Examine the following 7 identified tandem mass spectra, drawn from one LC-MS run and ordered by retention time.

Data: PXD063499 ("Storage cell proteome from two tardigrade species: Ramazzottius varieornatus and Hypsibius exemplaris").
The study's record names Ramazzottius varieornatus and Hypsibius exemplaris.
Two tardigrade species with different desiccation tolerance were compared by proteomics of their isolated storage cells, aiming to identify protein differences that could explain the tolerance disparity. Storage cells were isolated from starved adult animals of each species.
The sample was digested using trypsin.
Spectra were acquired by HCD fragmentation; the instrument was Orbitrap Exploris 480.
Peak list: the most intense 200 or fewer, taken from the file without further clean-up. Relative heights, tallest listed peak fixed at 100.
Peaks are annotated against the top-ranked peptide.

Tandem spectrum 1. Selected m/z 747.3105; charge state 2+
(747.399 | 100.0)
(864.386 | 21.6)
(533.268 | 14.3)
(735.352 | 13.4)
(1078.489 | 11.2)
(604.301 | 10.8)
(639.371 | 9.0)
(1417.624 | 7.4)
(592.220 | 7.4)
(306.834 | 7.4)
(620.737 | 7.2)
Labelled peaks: [(533.268, "y5"), (604.301, "y6"), (735.352, "y7"), (864.386, "y8"), (1078.489, "y10")]
First choice: NGDEDVEMASQGNK
Posterior probability: 90%

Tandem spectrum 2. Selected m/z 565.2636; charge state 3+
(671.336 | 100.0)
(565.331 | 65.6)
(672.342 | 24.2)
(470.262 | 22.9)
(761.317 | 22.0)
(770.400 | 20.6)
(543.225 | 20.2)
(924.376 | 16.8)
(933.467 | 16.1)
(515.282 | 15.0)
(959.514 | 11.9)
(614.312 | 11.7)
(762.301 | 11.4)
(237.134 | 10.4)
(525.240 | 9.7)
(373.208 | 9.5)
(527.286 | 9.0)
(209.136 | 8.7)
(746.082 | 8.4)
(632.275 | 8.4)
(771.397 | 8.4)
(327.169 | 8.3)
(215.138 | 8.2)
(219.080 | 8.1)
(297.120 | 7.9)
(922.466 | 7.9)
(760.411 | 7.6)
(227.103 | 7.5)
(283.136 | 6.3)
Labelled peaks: [(373.208, "y3"), (470.262, "y4"), (527.286, "y5"), (614.312, "y6"), (671.336, "y7"), (770.400, "y8"), (933.467, "y9"), (632.275, "b6"), (761.317, "b7"), (924.376, "b8"), (327.169, "y7-H2O^2+"), (297.120, "b3-H2O"), (543.225, "b5-H2O"), (219.080, "M(+15.99)A internal"), (227.103, "PE internal"), (672.342, "y7 isotope"), (771.397, "y8 isotope")]
First choice: EGQVM(+15.99)AEYVGSGPPEK
Posterior probability: 99%

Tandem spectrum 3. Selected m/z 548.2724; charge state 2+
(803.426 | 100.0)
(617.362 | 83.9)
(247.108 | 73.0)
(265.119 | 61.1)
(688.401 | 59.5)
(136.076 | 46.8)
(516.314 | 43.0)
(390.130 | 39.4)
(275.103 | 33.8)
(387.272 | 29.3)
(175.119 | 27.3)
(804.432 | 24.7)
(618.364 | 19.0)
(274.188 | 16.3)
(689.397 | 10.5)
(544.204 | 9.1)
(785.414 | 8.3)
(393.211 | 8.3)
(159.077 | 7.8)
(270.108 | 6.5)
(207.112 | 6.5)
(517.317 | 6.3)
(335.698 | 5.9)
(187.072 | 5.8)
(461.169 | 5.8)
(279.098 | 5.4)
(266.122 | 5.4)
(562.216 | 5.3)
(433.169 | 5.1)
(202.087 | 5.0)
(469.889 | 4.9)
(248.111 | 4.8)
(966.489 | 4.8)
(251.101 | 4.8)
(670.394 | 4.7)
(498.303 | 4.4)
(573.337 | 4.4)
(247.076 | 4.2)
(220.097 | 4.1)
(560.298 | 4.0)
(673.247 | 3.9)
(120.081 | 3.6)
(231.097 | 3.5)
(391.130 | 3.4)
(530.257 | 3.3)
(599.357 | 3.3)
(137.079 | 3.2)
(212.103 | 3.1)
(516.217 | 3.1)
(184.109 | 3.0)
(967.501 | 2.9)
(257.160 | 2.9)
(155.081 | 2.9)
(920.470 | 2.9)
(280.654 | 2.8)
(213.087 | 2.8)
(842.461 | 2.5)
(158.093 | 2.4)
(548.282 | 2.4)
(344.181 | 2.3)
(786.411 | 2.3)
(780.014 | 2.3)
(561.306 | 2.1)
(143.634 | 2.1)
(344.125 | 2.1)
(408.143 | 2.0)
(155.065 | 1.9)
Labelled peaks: [(175.119, "y1"), (274.188, "y2"), (387.272, "y3"), (516.314, "y4"), (617.362, "y5"), (688.401, "y6"), (803.426, "y7"), (966.489, "y8"), (408.143, "b3"), (158.093, "y1-NH3"), (257.160, "y2-NH3"), (498.303, "y4-H2O"), (599.357, "y5-H2O"), (670.394, "y6-H2O"), (335.698, "y6-H2O^2+"), (785.414, "y7-H2O"), (393.211, "y7-H2O^2+"), (275.103, "b2-H2O"), (390.130, "b3-H2O"), (461.169, "b4-H2O"), (562.216, "b5-H2O"), (265.119, "a2"), (159.077, "DA-CO internal"), (187.072, "DA internal"), (213.087, "TE-H2O internal"), (231.097, "TE internal"), (251.101, "YD-CO internal"), (279.098, "YD internal"), (344.181, "TEL internal"), (136.076, "imm Y"), (137.079, "imm Y isotope"), (266.122, "a2 isotope"), (391.130, "b3-H2O isotope"), (517.317, "y4 isotope"), (618.364, "y5 isotope"), (786.411, "y7-H2O isotope"), (804.432, "y7 isotope")]
First choice: EYDATELVR
Posterior probability: 99%

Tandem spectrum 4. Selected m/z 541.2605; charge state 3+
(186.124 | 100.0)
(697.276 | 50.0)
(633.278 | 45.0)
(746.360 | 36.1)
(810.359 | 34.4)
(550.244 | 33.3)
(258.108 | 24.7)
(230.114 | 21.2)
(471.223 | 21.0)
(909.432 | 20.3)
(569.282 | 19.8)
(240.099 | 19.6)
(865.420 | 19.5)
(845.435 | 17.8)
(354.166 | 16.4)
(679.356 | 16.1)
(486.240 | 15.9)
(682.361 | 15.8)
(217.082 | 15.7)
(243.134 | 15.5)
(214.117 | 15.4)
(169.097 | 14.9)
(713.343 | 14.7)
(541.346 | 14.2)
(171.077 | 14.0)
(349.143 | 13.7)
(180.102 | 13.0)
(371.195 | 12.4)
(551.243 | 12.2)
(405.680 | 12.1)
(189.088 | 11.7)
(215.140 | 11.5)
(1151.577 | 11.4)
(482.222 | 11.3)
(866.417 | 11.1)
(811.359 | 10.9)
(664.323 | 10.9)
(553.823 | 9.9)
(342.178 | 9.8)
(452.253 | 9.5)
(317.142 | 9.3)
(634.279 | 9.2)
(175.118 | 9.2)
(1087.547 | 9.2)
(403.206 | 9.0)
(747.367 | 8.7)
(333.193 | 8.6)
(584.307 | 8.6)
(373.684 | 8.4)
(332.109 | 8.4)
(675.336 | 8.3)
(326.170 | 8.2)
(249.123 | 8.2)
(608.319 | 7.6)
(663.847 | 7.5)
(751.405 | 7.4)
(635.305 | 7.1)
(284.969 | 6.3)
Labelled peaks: [(175.118, "y1"), (403.206, "y3"), (550.244, "y4"), (697.276, "y5"), (349.143, "y5^2+"), (810.359, "y6"), (405.680, "y6^2+"), (909.432, "y7"), (1151.577, "y9"), (214.117, "b2"), (342.178, "b3"), (471.223, "b4"), (584.307, "b5"), (713.343, "b6"), (486.240, "y4-CH4SO"), (633.278, "y5-CH4SO"), (317.142, "y5-CH4SO^2+"), (746.360, "y6-CH4SO"), (373.684, "y6-CH4SO^2+"), (845.435, "y7-CH4SO"), (186.124, "a2"), (215.140, "EL-CO internal"), (230.114, "QE-CO internal"), (240.099, "QE-H2O internal"), (243.134, "EL internal"), (258.108, "QE internal"), (371.195, "QEL internal"), (551.243, "y4 isotope"), (634.279, "y5-CH4SO isotope"), (747.367, "y6-CH4SO isotope"), (811.359, "y6 isotope")]
First choice: NVQELEVLM(+15.99)M(+15.99)NNR
Posterior probability: 99%

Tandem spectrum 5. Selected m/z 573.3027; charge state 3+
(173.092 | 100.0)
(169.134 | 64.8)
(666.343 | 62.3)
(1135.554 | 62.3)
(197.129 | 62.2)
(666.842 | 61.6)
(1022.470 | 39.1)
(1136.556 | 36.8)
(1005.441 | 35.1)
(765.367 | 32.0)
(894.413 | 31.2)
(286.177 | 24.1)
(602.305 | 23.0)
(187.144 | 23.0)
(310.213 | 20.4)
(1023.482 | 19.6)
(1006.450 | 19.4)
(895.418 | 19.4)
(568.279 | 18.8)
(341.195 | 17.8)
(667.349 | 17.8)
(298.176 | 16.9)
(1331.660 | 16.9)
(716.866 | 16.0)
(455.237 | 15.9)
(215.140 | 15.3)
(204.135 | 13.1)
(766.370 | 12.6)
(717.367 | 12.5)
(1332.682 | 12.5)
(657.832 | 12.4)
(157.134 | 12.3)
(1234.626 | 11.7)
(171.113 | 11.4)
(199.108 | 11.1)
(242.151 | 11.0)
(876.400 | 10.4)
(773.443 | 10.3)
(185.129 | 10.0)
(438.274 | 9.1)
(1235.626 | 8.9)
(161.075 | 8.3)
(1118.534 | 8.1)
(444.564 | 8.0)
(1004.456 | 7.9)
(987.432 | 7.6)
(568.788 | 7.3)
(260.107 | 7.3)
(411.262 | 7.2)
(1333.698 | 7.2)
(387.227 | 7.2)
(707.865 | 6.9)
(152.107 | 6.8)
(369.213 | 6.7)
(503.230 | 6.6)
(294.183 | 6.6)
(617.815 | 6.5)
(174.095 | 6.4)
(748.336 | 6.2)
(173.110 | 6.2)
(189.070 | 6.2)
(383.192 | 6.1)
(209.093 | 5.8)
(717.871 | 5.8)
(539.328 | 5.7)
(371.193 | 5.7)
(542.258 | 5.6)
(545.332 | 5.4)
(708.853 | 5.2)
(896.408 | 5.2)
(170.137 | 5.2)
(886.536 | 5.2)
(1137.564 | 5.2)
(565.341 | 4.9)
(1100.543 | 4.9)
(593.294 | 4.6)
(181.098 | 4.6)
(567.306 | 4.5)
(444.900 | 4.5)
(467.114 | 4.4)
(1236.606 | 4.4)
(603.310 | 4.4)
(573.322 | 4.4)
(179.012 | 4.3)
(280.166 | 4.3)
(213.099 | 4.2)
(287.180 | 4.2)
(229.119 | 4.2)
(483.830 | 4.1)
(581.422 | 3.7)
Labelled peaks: [(204.135, "y2"), (341.195, "y3"), (455.237, "y4"), (602.305, "y5"), (765.367, "y6"), (383.192, "y6^2+"), (894.413, "y7"), (1022.470, "y8"), (1135.554, "y9"), (568.279, "y9^2+"), (1234.626, "y10"), (617.815, "y10^2+"), (666.343, "y11^2+"), (716.866, "y12^2+"), (173.092, "b2"), (286.177, "b3"), (387.227, "b4"), (748.336, "y6-NH3"), (876.400, "y7-H2O"), (1004.456, "y8-H2O"), (1005.441, "y8-NH3"), (503.230, "y8-NH3^2+"), (1118.534, "y9-NH3"), (657.832, "y11-NH3^2+"), (707.865, "y12-H2O^2+"), (369.213, "b4-H2O"), (565.341, "b6-H2O"), (567.306, "p-H2O^3+"), (157.134, "AL-CO internal"), (169.134, "PV-CO internal"), (171.113, "TP-CO internal"), (181.098, "TP-H2O internal"), (185.129, "AL internal"), (187.144, "LT-CO internal"), (197.129, "PV internal"), (199.108, "TP internal"), (215.140, "LT internal"), (242.151, "LQ internal"), (280.166, "TPV-H2O internal"), (298.176, "TPV internal"), (310.213, "PVL internal"), (371.193, "LQE internal"), (411.262, "LTPV internal"), (438.274, "PVLQ internal"), (170.137, "PV-CO internal isotope"), (174.095, "b2 isotope"), (287.180, "b3 isotope"), (603.310, "y5 isotope"), (666.842, "y11^2+ isotope"), (667.349, "y11^2+ 2nd isotope"), (717.367, "y12^2+ isotope"), (717.871, "y12^2+ 2nd isotope"), (766.370, "y6 isotope"), (895.418, "y7 isotope"), (1006.450, "y8-NH3 isotope"), (1023.482, "y8 isotope"), (1136.556, "y9 isotope"), (1137.564, "y9 2nd isotope"), (1235.626, "y10 isotope")]
First choice: TALTPVLQEYFNHGK
Posterior probability: 99%

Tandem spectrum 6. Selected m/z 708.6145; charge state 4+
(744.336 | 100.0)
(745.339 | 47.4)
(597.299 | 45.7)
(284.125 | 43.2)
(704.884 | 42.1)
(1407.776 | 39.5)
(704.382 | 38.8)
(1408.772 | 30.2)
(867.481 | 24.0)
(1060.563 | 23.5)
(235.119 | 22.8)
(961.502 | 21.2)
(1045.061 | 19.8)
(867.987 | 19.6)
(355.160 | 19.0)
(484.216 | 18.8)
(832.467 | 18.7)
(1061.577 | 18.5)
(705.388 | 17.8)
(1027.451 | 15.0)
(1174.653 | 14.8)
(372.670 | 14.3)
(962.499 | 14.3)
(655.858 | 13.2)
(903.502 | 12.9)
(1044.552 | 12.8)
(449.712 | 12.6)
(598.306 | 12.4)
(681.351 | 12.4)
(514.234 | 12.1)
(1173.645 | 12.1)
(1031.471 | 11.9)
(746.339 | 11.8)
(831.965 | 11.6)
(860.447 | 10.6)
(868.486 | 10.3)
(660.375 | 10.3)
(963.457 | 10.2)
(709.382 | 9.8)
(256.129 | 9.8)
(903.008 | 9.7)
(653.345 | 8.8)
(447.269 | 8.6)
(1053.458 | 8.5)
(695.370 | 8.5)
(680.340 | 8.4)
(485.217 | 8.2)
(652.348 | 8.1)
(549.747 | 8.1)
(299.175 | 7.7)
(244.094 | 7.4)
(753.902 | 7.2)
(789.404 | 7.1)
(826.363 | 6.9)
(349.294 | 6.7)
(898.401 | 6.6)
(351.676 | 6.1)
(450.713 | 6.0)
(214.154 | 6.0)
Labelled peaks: [(660.375, "y6"), (789.404, "y7"), (860.447, "y8"), (961.502, "y9"), (1060.563, "y10"), (1173.645, "y11"), (655.858, "y12^2+"), (1407.776, "y13"), (704.382, "y13^2+"), (831.965, "y16^2+"), (867.481, "y17^2+"), (903.008, "y18^2+"), (1044.552, "y21^2+"), (484.216, "b4"), (597.299, "b5"), (744.336, "b6"), (372.670, "b6^2+"), (898.401, "b8"), (449.712, "b8^2+"), (1027.451, "b9"), (514.234, "b9^2+"), (549.747, "b10^2+"), (695.370, "y13-H2O^2+"), (680.340, "b6-CH4SO"), (963.457, "b9-CH4SO"), (235.119, "PH internal"), (284.125, "PGE internal"), (355.160, "PGEA internal"), (447.269, "VPHL internal"), (485.217, "b4 isotope"), (598.306, "b5 isotope"), (704.884, "y13^2+ isotope"), (705.388, "y13^2+ 2nd isotope"), (745.339, "b6 isotope"), (746.339, "b6 2nd isotope"), (832.467, "y16^2+ isotope"), (867.987, "y17^2+ isotope"), (868.486, "y17^2+ 2nd isotope"), (903.502, "y18^2+ isotope"), (962.499, "y9 isotope"), (1045.061, "y21^2+ isotope"), (1174.653, "y11 isotope"), (1408.772, "y13 isotope")]
First choice: RPDDLM(+15.99)PGEAAGVVPHLVTAETIEAAR
Posterior probability: 99%

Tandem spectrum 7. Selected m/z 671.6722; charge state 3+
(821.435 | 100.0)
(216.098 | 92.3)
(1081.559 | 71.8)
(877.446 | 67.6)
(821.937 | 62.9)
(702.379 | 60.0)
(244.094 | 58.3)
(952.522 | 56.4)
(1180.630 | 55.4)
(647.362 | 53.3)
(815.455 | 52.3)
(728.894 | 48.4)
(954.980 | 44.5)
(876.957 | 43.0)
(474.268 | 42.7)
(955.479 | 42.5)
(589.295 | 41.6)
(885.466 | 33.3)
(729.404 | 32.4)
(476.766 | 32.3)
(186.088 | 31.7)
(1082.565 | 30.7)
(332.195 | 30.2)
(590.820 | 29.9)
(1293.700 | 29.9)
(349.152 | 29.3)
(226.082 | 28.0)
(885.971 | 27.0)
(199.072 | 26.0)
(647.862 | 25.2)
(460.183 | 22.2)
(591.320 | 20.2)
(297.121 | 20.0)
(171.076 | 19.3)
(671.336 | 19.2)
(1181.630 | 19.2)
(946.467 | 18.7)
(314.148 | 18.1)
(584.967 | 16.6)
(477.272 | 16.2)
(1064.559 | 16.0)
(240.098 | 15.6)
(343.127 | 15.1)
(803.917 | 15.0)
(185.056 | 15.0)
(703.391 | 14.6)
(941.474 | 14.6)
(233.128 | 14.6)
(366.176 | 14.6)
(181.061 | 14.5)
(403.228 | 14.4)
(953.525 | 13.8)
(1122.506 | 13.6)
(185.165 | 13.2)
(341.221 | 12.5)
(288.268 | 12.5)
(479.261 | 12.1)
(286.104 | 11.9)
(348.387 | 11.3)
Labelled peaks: [(332.195, "y3"), (403.228, "y4"), (474.268, "y5"), (589.295, "y6"), (702.379, "y7"), (815.455, "y8"), (952.522, "y9"), (476.766, "y9^2+"), (1081.559, "y10"), (1180.630, "y11"), (590.820, "y11^2+"), (1293.700, "y12"), (647.362, "y12^2+"), (728.894, "y13^2+"), (821.435, "y15^2+"), (885.466, "y16^2+"), (244.094, "b2"), (876.957, "y16-NH3^2+"), (941.474, "y17-NH3^2+"), (226.082, "b2-H2O"), (216.098, "a2"), (186.088, "QG internal"), (314.148, "QGQ internal"), (349.152, "GQY internal"), (366.176, "VEH internal"), (479.261, "LVEH internal"), (477.272, "y9^2+ isotope"), (591.320, "y11^2+ isotope"), (647.862, "y12^2+ isotope"), (821.937, "y15^2+ isotope"), (885.971, "y16^2+ isotope"), (953.525, "y9 isotope"), (1082.565, "y10 isotope"), (1181.630, "y11 isotope")]
First choice: NEQGQYLVEHILDAAGQK
Posterior probability: 99%